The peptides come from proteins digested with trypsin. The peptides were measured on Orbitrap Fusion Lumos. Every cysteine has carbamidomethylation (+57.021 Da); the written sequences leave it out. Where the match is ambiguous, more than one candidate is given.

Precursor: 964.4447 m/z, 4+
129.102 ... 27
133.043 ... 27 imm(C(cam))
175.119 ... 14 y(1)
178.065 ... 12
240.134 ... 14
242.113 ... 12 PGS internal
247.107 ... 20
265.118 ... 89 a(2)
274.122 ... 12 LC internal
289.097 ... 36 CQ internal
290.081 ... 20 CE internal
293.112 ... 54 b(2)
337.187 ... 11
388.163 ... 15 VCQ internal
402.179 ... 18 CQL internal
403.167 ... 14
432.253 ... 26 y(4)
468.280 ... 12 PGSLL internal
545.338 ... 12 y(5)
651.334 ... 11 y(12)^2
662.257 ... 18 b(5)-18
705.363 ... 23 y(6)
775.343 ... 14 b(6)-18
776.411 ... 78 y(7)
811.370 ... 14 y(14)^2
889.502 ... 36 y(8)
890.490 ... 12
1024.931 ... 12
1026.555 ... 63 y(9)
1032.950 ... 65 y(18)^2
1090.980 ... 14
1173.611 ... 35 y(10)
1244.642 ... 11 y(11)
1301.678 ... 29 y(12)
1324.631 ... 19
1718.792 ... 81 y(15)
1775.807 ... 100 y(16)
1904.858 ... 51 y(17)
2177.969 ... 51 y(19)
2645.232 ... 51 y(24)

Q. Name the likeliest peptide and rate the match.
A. EYVCQLCEKPGSLLLCEGPCCGAFHLACLGLSR (confident)

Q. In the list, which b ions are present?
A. b2.

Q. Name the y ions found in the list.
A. y1, y4, y5, y6, y7, y8, y9, y10, y11, y12, y14, y15, y16, y17, y18, y19 and y24.